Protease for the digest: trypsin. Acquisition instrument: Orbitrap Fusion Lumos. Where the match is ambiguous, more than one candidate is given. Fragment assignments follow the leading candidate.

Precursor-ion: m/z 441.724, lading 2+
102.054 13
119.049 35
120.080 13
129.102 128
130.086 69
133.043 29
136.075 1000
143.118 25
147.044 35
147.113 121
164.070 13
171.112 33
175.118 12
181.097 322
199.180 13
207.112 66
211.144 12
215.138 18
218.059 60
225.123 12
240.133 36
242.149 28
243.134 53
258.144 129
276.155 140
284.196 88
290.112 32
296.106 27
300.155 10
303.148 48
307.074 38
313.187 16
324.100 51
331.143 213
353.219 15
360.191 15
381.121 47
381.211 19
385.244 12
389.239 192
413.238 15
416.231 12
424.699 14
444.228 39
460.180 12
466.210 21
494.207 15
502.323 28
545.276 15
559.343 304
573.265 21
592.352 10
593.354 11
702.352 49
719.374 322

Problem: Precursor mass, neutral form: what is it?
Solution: The expression (m/z − 1.00728) × 2 evaluates to 881.433 Da.

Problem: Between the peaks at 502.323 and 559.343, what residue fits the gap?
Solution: The gap comes to 57.020. The residue that fits is glycine (G), residue mass 57.021.

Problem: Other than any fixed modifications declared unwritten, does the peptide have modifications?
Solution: Yes; carbamidomethylation on C2.

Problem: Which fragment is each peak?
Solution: y1 +K at 147.11 | y2 +E at 276.16 | y3 +L at 389.24 | y4 +I at 502.32 | y5 +G at 559.34 | y6 +C[+57.0215] at 719.37 | y6(2+) at 360.19 | b2 +YC[+57.0215] at 324.10 | b3 +G at 381.12 | b4 +I at 494.21 | y1-H2O at 129.10 | y1-NH3 at 130.09 | y2-H2O at 258.14 | y6-NH3 at 702.35 | a2 at 296.11 | a4 at 466.21 | int GI-CO at 143.12 | int GI at 171.11 | int LE-CO at 215.14 | int C[+57.0215]G at 218.06 | int LE-H2O at 225.12 | int LE at 243.13 | int GIL at 284.20 | int C[+57.0215]GI at 331.14 | int GILE at 413.24 | int C[+57.0215]GIL at 444.23 | imm. E at 102.05 | imm. C(cam) at 133.04 | imm. Y at 136.08

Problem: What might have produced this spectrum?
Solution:
1. YC[+57.0215]GILEK	99%

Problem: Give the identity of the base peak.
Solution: m/z 136.075 is assigned as imm. Y, that is, the immonium ion of tyrosine.

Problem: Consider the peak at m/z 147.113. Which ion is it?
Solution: The peak at m/z 147.113 is assigned to y1, which represents the last residue (K), charge 1+.

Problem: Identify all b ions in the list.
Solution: b2, b3 and b4.

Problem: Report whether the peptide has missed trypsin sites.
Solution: None were missed.